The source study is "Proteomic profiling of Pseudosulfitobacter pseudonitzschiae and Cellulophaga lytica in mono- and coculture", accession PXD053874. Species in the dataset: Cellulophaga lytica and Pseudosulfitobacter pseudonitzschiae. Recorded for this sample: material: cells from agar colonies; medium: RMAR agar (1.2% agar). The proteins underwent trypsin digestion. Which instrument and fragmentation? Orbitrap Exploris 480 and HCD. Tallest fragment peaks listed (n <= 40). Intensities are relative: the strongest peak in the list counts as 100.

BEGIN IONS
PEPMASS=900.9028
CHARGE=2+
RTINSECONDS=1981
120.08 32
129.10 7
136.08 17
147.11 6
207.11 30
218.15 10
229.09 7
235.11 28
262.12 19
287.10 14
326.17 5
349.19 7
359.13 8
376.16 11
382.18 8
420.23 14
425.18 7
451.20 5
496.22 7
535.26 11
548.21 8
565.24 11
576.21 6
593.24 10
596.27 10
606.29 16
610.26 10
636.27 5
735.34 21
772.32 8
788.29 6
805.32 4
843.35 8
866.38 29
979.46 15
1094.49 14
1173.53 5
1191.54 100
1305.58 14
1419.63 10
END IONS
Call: AYFNNPDLMEADAMAK
Certainty: 0.99
Other possibilities: none in contention
Mods: none
Chemical formula: C78H117N19O26S2
Share of listed intensity explained: 86%
Bonds covered: 14 of 15
From protein: DNA 3'-5' helicase (Celly_2771, F0RB11)
Residues: 156-171
Species: Cellulophaga lytica
Residues the ladder does not order: A1-Y2
Explained peaks:
* 1191.54 = y11
* 120.08 = immonium F
* 207.11 = a2
* 866.38 = y8
* 235.11 = b2
* 735.34 = y7
* 262.12 = int FN
* 136.08 = immonium Y
* 606.29 = y6
* 979.46 = y9
* 1305.58 = y12
* 1094.49 = y10
* 420.23 = y4
* 376.16 = int FNN
* 535.26 = y5
* 1419.63 = y13
* 593.24 = b5-NH3
* 610.26 = b5
* 218.15 = y2
* 596.27 = y11^2
* 382.18 = b3
* 229.09 = int NN
* 496.22 = b4
* 129.10 = y1-H2O
* 425.18 = y8-NH3^2
* 349.19 = y3
* 147.11 = y1
* 1173.53 = y11-H2O
* 326.17 = int PDL
* 805.32 = b7-NH3